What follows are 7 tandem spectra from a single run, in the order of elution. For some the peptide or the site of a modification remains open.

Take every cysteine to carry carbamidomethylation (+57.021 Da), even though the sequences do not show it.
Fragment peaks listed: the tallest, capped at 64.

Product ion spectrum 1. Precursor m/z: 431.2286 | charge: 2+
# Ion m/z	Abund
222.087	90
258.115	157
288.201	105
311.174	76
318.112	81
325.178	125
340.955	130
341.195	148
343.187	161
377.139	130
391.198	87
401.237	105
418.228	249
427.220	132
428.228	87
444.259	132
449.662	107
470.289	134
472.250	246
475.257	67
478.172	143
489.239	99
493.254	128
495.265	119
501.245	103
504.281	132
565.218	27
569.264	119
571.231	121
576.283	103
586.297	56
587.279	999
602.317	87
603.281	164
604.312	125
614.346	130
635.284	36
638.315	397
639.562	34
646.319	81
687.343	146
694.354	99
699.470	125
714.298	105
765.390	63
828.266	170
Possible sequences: unknown

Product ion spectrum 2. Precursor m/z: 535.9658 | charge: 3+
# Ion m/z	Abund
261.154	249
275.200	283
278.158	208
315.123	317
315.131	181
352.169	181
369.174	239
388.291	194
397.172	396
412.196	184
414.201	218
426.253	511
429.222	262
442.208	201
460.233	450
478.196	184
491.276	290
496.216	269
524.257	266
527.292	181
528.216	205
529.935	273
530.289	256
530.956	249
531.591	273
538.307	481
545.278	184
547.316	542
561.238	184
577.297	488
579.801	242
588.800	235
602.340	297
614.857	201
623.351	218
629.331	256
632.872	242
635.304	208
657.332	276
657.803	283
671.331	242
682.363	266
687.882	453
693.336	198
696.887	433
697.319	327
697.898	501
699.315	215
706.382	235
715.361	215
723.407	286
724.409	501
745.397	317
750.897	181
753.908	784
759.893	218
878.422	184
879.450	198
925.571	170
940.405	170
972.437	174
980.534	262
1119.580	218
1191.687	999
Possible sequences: no reliable match

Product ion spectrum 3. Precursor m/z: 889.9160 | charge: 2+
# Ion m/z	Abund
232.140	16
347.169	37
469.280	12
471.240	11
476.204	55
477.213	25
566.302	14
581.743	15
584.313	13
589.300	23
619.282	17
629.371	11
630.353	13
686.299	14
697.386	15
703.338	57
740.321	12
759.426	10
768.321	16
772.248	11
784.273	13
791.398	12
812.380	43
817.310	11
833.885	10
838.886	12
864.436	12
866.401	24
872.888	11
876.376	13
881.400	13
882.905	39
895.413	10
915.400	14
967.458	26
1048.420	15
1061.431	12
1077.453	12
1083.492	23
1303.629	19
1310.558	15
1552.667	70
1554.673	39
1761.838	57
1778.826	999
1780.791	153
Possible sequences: unassigned

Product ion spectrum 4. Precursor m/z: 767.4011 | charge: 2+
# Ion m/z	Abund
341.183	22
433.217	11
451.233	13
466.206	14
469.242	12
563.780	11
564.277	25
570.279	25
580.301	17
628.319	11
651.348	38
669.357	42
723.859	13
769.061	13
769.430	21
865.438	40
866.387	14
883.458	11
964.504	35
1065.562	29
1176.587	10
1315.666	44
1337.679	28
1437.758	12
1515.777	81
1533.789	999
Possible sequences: unidentified

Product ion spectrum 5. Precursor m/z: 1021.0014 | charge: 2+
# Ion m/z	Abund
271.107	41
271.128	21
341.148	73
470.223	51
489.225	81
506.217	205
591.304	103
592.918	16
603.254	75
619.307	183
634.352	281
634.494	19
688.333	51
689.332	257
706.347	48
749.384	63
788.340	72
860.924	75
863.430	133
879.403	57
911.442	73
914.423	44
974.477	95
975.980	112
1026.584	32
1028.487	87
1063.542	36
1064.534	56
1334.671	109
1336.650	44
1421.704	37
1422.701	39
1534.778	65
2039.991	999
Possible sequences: no peptide assigned

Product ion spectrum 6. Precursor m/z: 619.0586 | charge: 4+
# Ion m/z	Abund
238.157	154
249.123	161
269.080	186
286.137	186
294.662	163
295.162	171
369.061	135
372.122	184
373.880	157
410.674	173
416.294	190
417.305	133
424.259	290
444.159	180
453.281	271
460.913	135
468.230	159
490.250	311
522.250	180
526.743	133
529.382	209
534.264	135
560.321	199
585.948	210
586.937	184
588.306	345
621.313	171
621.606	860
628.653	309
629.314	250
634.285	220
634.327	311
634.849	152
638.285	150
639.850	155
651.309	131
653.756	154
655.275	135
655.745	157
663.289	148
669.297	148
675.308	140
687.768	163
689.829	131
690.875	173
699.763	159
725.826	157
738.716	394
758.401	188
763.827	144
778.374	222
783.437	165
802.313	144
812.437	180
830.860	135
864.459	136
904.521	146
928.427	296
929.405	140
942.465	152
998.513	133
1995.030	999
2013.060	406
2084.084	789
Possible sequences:
- EMEAIDKEFNFTNGGNFIIKR (0.90)
Peak annotations: 372.122 b3-H2O | 373.880 y10(3+) | 416.294 y3 | 424.259 y7(2+) | 460.913 y12(3+) | 529.382 y4 | 560.321 y10(2+) | 669.297 b11-NH3(2+) | 690.875 y12(2+) | 904.521 y8 | 929.405 b8-NH3 | 998.513 y17-NH3(2+) | 1995.030 y17-H2O | 2013.060 y17 | 2084.084 y18

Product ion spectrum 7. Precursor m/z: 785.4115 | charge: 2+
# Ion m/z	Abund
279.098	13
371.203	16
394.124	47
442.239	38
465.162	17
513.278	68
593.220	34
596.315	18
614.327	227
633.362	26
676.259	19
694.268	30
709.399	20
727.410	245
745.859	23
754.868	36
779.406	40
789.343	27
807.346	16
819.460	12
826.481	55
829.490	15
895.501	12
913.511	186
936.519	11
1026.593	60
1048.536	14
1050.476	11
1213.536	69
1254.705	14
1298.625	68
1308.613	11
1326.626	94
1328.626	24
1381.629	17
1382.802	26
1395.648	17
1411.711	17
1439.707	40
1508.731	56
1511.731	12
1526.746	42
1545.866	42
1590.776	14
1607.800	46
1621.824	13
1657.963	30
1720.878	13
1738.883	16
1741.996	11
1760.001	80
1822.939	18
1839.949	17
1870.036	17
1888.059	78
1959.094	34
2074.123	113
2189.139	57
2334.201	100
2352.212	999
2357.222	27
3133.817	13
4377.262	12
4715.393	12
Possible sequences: no confident match
Part of the spectrum fits: YDDAQTIYKDLLSVLTAASHK (3+), giving 279.098 b2 | 371.203 y3 | 394.124 b3 | 442.239 y4 | 465.162 b4 | 513.278 y5 | 593.220 b5 | 614.327 y6 | 694.268 b6 | 727.410 y7 | 826.481 y8 | 913.511 y9 | 1026.593 y10 | 1213.536 b10 | 1254.705 y12 | 1326.626 b11 | 1382.802 y13 | 1439.707 b12 | 1526.746 b13 | 1545.866 y14 | 1738.883 b15 | 1760.001 y16 | 1839.949 b16 | 1888.059 y17 | 1959.094 y18 | 2074.123 y19 | 2189.139 y20

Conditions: Organism: Flavobacterium johnsoniae. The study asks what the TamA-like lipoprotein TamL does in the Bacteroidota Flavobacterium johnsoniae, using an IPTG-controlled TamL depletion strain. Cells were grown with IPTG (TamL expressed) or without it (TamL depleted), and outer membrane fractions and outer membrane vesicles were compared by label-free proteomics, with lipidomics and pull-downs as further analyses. Sample details: medium: CYE medium. The digest was prepared with trypsin. The mass spectrometer used for acquisition was timsTOF Pro.